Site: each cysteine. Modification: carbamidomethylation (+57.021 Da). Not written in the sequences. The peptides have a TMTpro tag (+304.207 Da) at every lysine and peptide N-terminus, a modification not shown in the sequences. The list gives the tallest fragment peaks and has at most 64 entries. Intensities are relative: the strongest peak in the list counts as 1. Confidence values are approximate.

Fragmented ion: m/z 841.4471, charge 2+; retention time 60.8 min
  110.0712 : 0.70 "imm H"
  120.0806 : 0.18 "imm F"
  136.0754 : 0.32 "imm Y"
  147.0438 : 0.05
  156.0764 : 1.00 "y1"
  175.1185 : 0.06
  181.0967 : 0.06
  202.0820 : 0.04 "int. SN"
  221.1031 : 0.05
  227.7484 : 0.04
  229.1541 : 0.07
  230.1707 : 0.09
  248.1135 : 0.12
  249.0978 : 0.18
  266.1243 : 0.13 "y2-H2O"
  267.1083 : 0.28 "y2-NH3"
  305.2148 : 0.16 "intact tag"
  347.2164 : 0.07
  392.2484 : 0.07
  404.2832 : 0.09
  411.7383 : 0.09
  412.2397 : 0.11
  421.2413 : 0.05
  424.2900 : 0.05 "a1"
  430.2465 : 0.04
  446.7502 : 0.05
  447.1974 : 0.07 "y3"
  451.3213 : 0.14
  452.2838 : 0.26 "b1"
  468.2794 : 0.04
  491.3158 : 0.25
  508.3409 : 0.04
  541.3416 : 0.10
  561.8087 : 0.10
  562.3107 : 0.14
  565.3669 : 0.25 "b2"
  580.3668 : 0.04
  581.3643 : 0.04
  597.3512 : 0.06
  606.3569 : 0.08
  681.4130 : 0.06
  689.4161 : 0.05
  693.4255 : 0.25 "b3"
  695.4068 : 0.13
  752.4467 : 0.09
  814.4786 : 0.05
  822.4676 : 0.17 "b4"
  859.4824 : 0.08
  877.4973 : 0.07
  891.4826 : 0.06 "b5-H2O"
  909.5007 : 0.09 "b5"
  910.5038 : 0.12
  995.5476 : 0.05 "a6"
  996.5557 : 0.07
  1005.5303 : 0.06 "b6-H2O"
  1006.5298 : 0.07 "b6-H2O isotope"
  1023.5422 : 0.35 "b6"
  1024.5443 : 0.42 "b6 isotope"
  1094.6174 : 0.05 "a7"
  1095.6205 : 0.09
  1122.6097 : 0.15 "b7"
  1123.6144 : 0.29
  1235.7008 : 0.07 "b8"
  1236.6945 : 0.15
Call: FLQESNVLYQH
Assignment confidence: 99%
Chemical formula: C71[13C]7H117N17[15N]2O22
Matched intensity: 59%
Backbone bonds with an ion: 9 of 10
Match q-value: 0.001
Protein's organism: Homo sapiens

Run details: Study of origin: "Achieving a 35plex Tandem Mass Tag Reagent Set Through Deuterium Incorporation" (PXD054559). The sample was taken from Homo sapiens. Digest: trypsin. Dissociation method: HCD.